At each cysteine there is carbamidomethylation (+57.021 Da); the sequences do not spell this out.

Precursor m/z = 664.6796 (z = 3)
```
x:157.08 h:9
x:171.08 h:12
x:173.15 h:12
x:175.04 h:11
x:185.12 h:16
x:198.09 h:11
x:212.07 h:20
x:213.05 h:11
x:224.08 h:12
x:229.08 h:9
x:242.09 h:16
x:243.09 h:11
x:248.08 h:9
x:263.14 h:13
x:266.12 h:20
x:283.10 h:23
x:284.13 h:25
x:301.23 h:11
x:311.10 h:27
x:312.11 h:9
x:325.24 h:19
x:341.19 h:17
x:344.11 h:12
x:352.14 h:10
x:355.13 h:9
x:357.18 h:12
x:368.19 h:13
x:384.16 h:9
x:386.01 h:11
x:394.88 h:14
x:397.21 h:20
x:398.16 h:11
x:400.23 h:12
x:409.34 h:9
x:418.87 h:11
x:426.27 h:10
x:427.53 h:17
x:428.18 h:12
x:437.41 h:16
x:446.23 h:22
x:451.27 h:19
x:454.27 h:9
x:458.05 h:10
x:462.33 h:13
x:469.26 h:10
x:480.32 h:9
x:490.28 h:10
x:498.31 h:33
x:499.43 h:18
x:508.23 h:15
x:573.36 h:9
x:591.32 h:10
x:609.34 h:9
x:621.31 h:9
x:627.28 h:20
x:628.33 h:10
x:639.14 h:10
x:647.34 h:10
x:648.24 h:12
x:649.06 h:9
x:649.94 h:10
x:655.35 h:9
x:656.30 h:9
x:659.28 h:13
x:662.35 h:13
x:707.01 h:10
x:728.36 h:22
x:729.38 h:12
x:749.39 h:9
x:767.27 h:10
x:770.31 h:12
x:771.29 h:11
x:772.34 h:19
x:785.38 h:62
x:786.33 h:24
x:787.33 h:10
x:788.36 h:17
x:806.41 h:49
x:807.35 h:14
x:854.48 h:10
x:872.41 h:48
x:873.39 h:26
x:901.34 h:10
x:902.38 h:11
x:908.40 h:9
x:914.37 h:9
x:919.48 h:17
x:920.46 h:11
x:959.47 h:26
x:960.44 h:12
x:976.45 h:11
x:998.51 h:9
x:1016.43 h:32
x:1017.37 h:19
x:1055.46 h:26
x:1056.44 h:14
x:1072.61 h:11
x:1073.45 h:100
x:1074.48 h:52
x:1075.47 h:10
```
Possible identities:
- GSK(+8.01)PGGVGTGLGGSSGTETLEK(+8.01) 99%
Chemical formula: C69[13C]12H138N20[15N]4O33; Calculated mass: 1991.0142 Da; Error: +1.4 ppm; Intensity explained: 45%; Species: Homo sapiens
Annotation: b_3-H2O = 263.14, y_2-H2O = 266.12, y_2 = 284.13, y_3 = 397.21, y_4 = 498.31, b_7 = 591.32, y_5-H2O = 609.34, y_5 = 627.28, y_5+i = 628.33, b_8 = 648.24, y_6 = 728.36, y_6+i = 729.38, b_9 = 749.39, y_7 = 785.38, y_7+i = 786.33, b_10-H2O = 788.36, b_10 = 806.41, b_10+i = 807.35, y_8 = 872.41, y_8+i = 873.39, b_11 or b_21^2 = 919.48, y_9 = 959.47, y_9+i = 960.44, b_12 = 976.45, y_10 = 1016.43, y_10+i = 1017.37, y_11 = 1073.45, y_11+i = 1074.48

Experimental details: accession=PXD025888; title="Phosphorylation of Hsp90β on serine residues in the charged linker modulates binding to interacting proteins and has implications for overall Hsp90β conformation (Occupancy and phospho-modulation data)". Taxonomy: Homo sapiens. Run on Orbitrap Fusion. Fragment tolerance: 0.5 m/z.